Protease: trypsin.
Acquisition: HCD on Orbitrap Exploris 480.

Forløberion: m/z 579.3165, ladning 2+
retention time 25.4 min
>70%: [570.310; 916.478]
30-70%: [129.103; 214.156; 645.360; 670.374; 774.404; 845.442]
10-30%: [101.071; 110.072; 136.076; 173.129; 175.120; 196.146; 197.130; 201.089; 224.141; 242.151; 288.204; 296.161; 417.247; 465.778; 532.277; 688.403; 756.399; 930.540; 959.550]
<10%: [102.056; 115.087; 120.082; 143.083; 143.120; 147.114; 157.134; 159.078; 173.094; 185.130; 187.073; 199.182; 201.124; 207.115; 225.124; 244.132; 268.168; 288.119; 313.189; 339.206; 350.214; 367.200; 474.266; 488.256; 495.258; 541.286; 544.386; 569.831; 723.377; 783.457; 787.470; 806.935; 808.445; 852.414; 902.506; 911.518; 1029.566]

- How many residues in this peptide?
  Residue count: 10.

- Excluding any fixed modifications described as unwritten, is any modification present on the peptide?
  No, nothing to report.

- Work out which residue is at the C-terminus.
  R (arginine).

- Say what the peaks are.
  y1 +R at 175.120; y2 +L at 288.204; y3 +E at 417.247; y4 +D at 532.277; y5 +L at 645.360; y6 +E at 774.404; y7 +A at 845.442; y8 +A at 916.478; y9 +L at 1029.566; b2 +QL at 242.151; b3 +A at 313.189; y6-H2O at 756.399; b2-H2O at 224.141; b2-NH3 at 225.124; b3-NH3 at 296.161; b4-NH3 at 367.200; b5-H2O at 495.258; b7-H2O at 723.377; b8-H2O at 852.414; a1 at 101.071; a2 at 214.156; precursor-H2O++ at 570.310; int AA-CO at 115.087; int AA at 143.083; int LA-CO at 157.134; int AE-CO at 173.094; int LA at 185.130; int AE at 201.089; imm E at 102.056

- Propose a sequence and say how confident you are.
  QLAAELDELR (confidence 0.99)

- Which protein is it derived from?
  2-hydroxyglutaryl-CoA dehydratase, D-component (DEACI_1855, A0A8S0WFN1), residues 215 to 224.

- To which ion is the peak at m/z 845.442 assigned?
  That's y7 at m/z 845.442, in other words the last 7 residues (AELDELR), charge 1+.

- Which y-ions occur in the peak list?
  y1, y2, y3, y4, y5, y6, y7, y8 and y9.